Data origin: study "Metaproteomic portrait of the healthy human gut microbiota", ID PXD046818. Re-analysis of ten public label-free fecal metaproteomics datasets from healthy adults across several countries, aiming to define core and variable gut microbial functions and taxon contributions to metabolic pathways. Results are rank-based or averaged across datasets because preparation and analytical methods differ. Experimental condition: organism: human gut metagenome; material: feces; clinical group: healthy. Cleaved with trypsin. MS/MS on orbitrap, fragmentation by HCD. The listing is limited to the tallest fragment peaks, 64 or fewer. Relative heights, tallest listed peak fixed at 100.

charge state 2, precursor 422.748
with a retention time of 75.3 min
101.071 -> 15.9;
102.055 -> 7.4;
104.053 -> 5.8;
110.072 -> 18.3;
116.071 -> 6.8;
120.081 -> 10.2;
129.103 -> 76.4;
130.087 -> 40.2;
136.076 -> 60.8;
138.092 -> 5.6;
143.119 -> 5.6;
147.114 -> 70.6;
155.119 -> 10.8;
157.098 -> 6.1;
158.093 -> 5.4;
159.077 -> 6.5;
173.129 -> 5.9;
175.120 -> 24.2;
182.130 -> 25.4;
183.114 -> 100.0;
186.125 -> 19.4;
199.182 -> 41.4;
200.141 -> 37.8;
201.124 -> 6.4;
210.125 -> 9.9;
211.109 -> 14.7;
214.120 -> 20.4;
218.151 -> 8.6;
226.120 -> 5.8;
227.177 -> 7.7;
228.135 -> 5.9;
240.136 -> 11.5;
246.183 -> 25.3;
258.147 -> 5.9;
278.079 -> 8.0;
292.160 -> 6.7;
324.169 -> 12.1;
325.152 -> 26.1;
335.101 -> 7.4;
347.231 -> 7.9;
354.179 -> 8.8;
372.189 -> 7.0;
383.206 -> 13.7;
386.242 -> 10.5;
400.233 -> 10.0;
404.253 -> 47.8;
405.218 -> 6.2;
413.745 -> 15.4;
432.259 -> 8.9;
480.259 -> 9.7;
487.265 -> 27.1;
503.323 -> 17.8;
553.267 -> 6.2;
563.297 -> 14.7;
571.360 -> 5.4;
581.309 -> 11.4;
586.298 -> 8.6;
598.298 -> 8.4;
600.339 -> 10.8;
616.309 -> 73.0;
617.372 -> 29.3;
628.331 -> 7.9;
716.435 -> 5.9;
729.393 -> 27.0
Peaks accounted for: {"y1": 147.114, "y2": 246.183, "y3": 347.231, "y4": 404.253, "y5": 503.323, "y7": 716.435, "b2": 228.135, "y1-H2O": 129.103, "y1-NH3": 130.087, "y4-H2O": 386.242, "y6-NH3": 600.339, "b2-H2O": 210.125, "b2-NH3": 211.109, "b3-H2O": 324.169, "b3-NH3": 325.152, "b5-H2O": 480.259, "b6-H2O": 581.309, "a1": 101.071, "a2": 200.141, "parent-H2O++": 413.745, "int. VGT-H2O": 240.136, "int. VGT": 258.147, "int. NVGT": 372.189}
Ranking:
1. QVNVGTVK: very high, 99%
Monoisotopic mass: 843.4814 Da | Intensity explained: 42% | Bond coverage: 7 of 7 | Residues the ladder does not order: none